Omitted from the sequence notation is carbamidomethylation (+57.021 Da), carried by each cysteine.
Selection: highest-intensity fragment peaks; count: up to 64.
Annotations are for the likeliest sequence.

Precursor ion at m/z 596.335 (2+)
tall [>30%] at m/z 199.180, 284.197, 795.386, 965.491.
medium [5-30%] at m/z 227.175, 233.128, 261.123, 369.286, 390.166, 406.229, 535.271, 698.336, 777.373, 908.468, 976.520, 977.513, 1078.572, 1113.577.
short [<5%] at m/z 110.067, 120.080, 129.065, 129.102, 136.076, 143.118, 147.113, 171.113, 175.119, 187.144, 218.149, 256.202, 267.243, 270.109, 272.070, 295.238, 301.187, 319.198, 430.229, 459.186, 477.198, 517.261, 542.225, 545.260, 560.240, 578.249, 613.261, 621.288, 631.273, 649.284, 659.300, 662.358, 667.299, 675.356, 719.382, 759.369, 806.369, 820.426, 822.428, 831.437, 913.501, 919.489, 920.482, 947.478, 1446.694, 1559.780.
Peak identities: 795.386 y7; 199.180 a2; 284.197 b3; 965.491 y9; 227.175 b2; 390.166 internal PYE; 406.229 y4; 1078.572 y10; 535.271 y5; 698.336 y6; 261.123 internal PY; 777.373 y7-H2O; 233.128 internal PY-CO; 908.468 y8; 477.198 internal PYES; 319.198 y3; 649.284 internal PYESTA; 578.249 internal PYEST; 147.113 y1; 301.187 y3-H2O; 947.478 y9-H2O; 143.118 internal LG-CO; 129.102 y1-H2O; 517.261 y5-H2O; 218.149 y2; 136.076 Imm-Y; 171.113 internal LG; 256.202 a3
Shortlist:
1. ILGLPYESTAK - 0.99
Modifications: none; Formula: C55H90N12O17; Calculated monoisotopic mass: 1190.6547 Da; Share of listed intensity explained: 76%; Observed mass: 1190.655 Da

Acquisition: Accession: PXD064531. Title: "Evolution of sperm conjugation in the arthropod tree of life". Conditions of this sample: organism: Cuerna striata; material: spermatostyles (pooled from several males); extract: SDS-PAGE gel slice, in-gel tryptic digest; fraction: gel slice 2. Digestion was done with trypsin. Acquisition was done on Orbitrap Fusion Lumos.